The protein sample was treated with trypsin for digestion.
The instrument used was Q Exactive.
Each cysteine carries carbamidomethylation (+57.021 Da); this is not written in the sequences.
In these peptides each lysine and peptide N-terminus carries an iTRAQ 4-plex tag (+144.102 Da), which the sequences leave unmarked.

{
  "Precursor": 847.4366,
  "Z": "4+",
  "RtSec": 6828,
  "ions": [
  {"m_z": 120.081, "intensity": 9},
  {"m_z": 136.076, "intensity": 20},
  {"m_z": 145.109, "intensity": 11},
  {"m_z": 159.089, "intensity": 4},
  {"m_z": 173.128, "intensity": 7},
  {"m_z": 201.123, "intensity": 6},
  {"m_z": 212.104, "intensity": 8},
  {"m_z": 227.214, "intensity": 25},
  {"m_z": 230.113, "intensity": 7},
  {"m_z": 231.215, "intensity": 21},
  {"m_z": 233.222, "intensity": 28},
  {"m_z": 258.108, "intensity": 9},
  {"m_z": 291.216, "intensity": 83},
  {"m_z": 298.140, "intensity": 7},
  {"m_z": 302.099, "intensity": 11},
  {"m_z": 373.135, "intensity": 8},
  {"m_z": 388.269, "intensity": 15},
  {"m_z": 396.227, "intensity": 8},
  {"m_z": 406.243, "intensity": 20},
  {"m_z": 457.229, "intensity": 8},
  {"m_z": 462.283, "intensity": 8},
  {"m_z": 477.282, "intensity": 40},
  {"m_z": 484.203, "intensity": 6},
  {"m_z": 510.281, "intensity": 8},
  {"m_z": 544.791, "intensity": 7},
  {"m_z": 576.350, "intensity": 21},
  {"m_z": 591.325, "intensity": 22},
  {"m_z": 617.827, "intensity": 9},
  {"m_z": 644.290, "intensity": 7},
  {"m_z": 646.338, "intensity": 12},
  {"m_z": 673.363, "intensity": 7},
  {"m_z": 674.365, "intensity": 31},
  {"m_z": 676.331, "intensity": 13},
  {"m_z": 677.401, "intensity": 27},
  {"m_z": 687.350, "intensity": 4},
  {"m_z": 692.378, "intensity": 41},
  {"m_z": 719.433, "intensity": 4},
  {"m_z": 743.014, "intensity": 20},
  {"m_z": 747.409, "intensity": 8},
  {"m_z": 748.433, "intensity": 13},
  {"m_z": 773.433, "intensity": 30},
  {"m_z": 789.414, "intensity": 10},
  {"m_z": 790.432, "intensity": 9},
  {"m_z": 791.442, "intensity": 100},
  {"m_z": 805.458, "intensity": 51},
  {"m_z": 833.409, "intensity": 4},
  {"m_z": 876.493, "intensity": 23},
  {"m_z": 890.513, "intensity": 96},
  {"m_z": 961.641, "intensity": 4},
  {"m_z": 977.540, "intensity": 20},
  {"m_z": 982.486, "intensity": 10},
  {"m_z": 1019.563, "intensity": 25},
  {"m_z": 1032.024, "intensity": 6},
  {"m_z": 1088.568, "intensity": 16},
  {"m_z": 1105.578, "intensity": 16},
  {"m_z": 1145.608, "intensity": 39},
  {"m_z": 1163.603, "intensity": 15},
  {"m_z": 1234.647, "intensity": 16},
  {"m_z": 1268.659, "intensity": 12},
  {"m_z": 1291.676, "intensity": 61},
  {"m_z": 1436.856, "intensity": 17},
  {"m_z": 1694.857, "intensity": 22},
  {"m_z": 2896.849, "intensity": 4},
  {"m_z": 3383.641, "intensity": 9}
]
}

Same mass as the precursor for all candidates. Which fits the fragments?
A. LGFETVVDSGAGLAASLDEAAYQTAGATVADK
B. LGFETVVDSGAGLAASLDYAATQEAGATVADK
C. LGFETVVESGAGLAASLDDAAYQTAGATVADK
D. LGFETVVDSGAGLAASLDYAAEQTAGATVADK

Answer: C, LGFETVVESGAGLAASLDDAAYQTAGATVADK.

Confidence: secure
Fragment annotation:
ion	m/z
imm F	120.08
imm Y	136.08
cleaved tag	145.11
int. TV-CO	173.13
int. TV	201.12
int. QT-H2O	212.10
int. QT	230.11
int. DAA	258.11
y1	291.22
int. DDA	302.10
int. DDAA	373.14
y2	406.24
b3	462.28
y3	477.28
y10-NH3++	544.79
y4	576.35
b4	591.33
b5-H2O	674.37
y5	677.40
b5	692.38
y6	748.43
b6-H2O	773.43
b6	791.44
y7	805.46
y8	876.49
b7	890.51
y9	977.54
b8	1019.56
b9-H2O	1088.57
b10-H2O	1145.61
b10	1163.60
b11	1234.65
y11	1268.66
b12	1291.68